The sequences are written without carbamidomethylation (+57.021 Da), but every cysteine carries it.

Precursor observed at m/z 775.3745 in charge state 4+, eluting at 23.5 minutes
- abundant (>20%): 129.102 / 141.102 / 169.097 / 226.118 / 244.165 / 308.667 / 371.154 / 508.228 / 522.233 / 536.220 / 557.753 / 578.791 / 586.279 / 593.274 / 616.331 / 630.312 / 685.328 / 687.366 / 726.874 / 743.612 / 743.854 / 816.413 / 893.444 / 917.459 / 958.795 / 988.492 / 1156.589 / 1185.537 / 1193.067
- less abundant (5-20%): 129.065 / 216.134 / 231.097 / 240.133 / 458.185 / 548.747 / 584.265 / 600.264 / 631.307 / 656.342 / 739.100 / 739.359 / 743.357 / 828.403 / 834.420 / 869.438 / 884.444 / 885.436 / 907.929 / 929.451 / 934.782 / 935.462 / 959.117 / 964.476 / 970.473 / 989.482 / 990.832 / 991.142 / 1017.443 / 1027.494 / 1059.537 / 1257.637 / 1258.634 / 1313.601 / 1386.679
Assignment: GAPASDSKPGSSEAAPSSKETPAATEAPSSTPK
Confidence: near certain, 99%
Also possible: none found
Modified residues: none
Formula: C128H208N36O53
Theoretical neutral mass: 3097.4687 Da
Bonds covered: 16 of 32
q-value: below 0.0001
Protein match: Brain acid soluble protein 1 (BASP1, P80723)
Position in protein: 166-198
Measured neutral mass: 3097.469 Da
Specificity: one end was not made by the enzyme
Fragment annotation: {"129.07": "b2", "129.10": "y1-H2O", "141.10": "int(AP-CO)", "169.10": "int(AP)", "216.13": "int(SK)", "226.12": "b3", "231.10": "int(ET)", "240.13": "int(APA)", "244.17": "y2", "308.67": "y6²⁺", "371.15": "int(PASD)", "458.19": "int(PASDS)", "578.79": "y12²⁺", "586.28": "int(PASDSK)", "616.33": "y6", "630.31": "int(PSSKET)", "685.33": "y14-NH3²⁺", "687.37": "y7", "743.36": "y31⁴⁺", "743.61": "y31⁴⁺+i", "816.41": "y8", "828.40": "b27³⁺", "884.44": "y18-H2O²⁺", "893.44": "y18²⁺", "917.46": "y9", "934.78": "y29³⁺", "964.48": "y20²⁺", "970.47": "y10-H2O", "988.49": "y10", "1059.54": "y11", "1156.59": "y12", "1193.07": "y25²⁺", "1257.64": "y13", "1258.63": "y13+i", "1313.60": "b15", "1386.68": "y14"}

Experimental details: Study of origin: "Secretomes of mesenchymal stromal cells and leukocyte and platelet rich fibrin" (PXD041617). Source species: Homo sapiens. Sample details: material: L-PRF conditioned medium; extract: conditioned medium, 3 kDa ultrafiltration. enzyme=trypsin. The instrument in this experiment was LTQ Orbitrap Elite; ions were fragmented by HCD.